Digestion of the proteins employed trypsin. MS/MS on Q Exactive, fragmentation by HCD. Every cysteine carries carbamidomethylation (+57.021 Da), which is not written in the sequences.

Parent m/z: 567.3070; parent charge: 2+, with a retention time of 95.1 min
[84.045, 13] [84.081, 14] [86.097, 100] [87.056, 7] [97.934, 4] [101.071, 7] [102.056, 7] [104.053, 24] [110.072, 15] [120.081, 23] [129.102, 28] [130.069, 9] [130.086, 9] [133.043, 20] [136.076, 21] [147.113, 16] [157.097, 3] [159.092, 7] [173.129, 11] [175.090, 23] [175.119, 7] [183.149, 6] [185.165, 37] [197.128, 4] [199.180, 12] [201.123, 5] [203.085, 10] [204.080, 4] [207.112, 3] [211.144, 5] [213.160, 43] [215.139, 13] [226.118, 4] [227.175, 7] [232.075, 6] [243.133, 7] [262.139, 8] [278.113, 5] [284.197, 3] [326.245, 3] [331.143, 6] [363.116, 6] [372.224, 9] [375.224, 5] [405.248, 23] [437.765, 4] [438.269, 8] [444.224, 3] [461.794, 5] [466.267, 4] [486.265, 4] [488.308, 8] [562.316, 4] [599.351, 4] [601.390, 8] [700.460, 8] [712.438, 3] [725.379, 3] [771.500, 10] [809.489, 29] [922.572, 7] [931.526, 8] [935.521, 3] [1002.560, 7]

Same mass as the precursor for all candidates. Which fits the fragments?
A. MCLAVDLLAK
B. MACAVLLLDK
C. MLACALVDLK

MACAVLLLDK (B). Matches (b and y ions) = 2 for A, 12 for B and 3 for C.

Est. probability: 99%
Ion assignments: 84.081 immonium K-NH3; 86.097 immonium L/I; 104.053 immonium M; 129.102 y1-H2O; 130.086 y1-NH3; 133.043 immonium C(cam); 147.113 y1; 175.090 a2; 203.085 b2; 262.139 y2; 284.197 int AVL; 326.245 int VLL; 331.143 int CAV; 363.116 b3; 375.224 y3; 444.224 int CAVL; 466.267 y8²⁺; 488.308 y4; 601.390 y5; 700.460 y6; 771.500 y7; 931.526 y8; 1002.560 y9